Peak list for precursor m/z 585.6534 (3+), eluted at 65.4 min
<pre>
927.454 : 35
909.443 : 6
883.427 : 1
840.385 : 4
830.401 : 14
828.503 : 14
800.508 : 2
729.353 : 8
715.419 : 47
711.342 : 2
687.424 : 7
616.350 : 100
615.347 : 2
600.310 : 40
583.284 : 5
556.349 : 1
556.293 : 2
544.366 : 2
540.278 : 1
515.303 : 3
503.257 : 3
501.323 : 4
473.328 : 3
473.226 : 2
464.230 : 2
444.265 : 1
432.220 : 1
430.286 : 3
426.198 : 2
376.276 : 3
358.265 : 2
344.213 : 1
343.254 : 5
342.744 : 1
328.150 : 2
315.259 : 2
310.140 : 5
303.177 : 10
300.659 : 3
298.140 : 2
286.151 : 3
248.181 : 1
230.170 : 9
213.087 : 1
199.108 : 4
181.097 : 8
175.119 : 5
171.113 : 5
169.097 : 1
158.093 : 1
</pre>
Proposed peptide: [TMT6plex]-LSADVLPTEPAEQR [almost certain, 99%]
Precursor error: -1.7 ppm
Backbone bonds with an ion: 13 of 13
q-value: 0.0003
Protein: IP12781p (Dmel\CG9452, Q9VW01)
Position in protein: 388-401
Taxon: Drosophila melanogaster
Residues the ladder does not order: none
Matched peaks: 158.093 [y1-NH3]; 169.097 [internal-PA]; 171.113 [internal-PT-CO]; 175.119 [y1]; 181.097 [internal-PT-H2O]; 199.108 [internal-PT]; 230.170 [intact tag]; 286.151 [y2-NH3]; 298.140 [internal-EPA]; 300.659 [y5²⁺]; 303.177 [y2]; 310.140 [internal-PTE-H2O]; 315.259 [a1]; 328.150 [internal-PTE]; 343.254 [b1]; 426.198 [internal-PAEQ]; 430.286 [b2]; 432.220 [y3]; 464.230 [y8²⁺]; 473.328 [a3]; 501.323 [b3]; 503.257 [y4]; 583.284 [y5-NH3]; 600.310 [y5]; 616.350 [b4]; 687.424 [a5]; 711.342 [y6-H2O]; 715.419 [b5]; 729.353 [y6]; 800.508 [a6]; 828.503 [b6]; 830.401 [y7]; 909.443 [y8-H2O]; 927.454 [y8]

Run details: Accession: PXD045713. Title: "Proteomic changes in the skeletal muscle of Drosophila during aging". The sample under study is from Drosophila melanogaster. Experimental condition: run type: fraction series; strain: w1118; material: thorax (skeletal muscle), male; mixed conditions: age 1 week and 8 weeks; fraction: 13. Protease used: trypsin. Tandem mass spectra were obtained on Orbitrap Fusion by means of HCD fragmentation.